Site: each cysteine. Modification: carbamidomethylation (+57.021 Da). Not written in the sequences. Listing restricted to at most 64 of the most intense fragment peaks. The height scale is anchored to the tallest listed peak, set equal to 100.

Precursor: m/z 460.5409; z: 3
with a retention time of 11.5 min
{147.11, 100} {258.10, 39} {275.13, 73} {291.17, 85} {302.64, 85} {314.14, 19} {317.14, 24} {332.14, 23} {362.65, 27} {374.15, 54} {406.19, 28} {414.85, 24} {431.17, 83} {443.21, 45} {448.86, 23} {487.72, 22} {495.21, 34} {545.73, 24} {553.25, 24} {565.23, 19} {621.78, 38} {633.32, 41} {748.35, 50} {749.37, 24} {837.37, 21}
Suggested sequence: HHGYHDNLDGSK - 99%
Elemental formula: C58H82N20O20 | Mass error: -0.4 ppm | Protein: Serpin domain-containing protein (RvY_19457-1, A0A1D1WAA6) | Location: 244-255 | Precursor neutral mass: 1378.601 Da | Residues whose order the peaks leave open: G10-S11
Labelled peaks:
{147.11, 100}(y1) {258.10, 39}(unassigned) {275.13, 73}(b2) {291.17, 85}(y3) {302.64, 85}(unassigned) {314.14, 19}(b3-H2O) {317.14, 24}(unassigned) {332.14, 23}(b3) {362.65, 27}(unassigned) {374.15, 54}(b6²⁺) {406.19, 28}(y4) {414.85, 24}(y11³⁺) {431.17, 83}(b7²⁺) {443.21, 45}(y8²⁺) {448.86, 23}(unassigned) {487.72, 22}(b8²⁺) {495.21, 34}(b4) {545.73, 24}(unassigned) {553.25, 24}(y10²⁺) {565.23, 19}(b10-NH3²⁺) {621.78, 38}(y11²⁺) {633.32, 41}(y6) {748.35, 50}(y7) {749.37, 24}(unassigned) {837.37, 21}(unassigned)

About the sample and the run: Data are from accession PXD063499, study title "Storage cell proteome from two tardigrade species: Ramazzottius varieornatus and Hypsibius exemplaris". The study's record names Ramazzottius varieornatus and Hypsibius exemplaris. Two tardigrade species with different desiccation tolerance were compared by proteomics of their isolated storage cells, aiming to identify protein differences that could explain the tolerance disparity. Storage cells were isolated from starved adult animals of each species. The sample: material: storage cells; treatment: starved 48 h. Enzymatic digestion was performed using trypsin. Mass spectrometer: Orbitrap Exploris 480. Fragmentation method: HCD.